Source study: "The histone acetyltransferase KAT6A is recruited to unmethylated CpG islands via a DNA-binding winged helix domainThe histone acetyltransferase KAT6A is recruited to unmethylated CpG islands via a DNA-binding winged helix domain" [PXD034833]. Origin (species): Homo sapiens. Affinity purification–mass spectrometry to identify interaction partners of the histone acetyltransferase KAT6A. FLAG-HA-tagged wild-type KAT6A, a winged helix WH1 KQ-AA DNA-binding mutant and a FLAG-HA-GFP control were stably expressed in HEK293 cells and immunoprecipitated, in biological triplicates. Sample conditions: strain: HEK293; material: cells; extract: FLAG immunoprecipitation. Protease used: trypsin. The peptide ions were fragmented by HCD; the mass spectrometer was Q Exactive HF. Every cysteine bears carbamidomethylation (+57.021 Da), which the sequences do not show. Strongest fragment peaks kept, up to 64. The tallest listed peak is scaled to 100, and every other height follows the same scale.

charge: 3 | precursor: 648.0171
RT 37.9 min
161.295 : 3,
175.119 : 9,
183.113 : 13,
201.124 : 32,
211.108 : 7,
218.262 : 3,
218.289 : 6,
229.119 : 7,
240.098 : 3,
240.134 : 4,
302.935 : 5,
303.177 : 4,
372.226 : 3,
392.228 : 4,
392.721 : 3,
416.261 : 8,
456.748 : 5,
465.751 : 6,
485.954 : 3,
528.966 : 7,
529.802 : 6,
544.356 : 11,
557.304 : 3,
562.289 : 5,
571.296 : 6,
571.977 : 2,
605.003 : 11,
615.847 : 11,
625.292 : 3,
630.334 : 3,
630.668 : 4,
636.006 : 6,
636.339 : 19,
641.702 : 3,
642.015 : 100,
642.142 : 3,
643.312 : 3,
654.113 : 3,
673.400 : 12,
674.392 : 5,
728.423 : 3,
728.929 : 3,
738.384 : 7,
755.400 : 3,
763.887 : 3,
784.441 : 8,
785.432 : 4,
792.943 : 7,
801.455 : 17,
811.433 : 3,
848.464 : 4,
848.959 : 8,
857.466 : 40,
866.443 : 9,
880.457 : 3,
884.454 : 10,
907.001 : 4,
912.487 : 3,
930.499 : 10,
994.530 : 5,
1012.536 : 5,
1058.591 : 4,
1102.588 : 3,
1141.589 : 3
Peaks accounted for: 175.12: y1, 303.18: y2, 416.26: y3, 544.36: y4, 673.40: y5, 801.46: y6, 930.50: y7, 465.75: y7++, 1058.59: y8, 529.80: y8++, 728.42: y11++, 792.94: y12++, 528.97: y12+++, 857.47: y13++, 571.98: y13+++, 907.00: y14++, 605.00: y14+++, 229.12: b2, 643.31: b5, 884.45: b7, 1012.54: b8, 1141.59: b9, 571.30: b9++, 763.89: b12++, 784.44: y6-NH3, 392.23: y6-H2O++, 392.72: y6-NH3++, 912.49: y7-H2O, 456.75: y7-H2O++, 848.46: y13-H2O++, 848.96: y13-NH3++, 211.11: b2-H2O, 625.29: b5-H2O, 738.38: b6-H2O, 866.44: b7-H2O, 994.53: b8-H2O, 562.29: b9-H2O++, 811.43: b13-H2O++, 201.12: a2, 642.02: precursor-H2O+++, 728.93: y11++ M+1
Proposed sequence: EVEERLQKEQEKLQR - 99%
Elemental formula: C81H140N26O29
Monoisotopic mass: 1941.0280 Da
Bonds covered: 13 of 14
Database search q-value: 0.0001
Protein match: Eukaryotic translation initiation factor 4B (EIF4B, P23588)
Protein positions: 375-389
Measured neutral mass: 1941.029 Da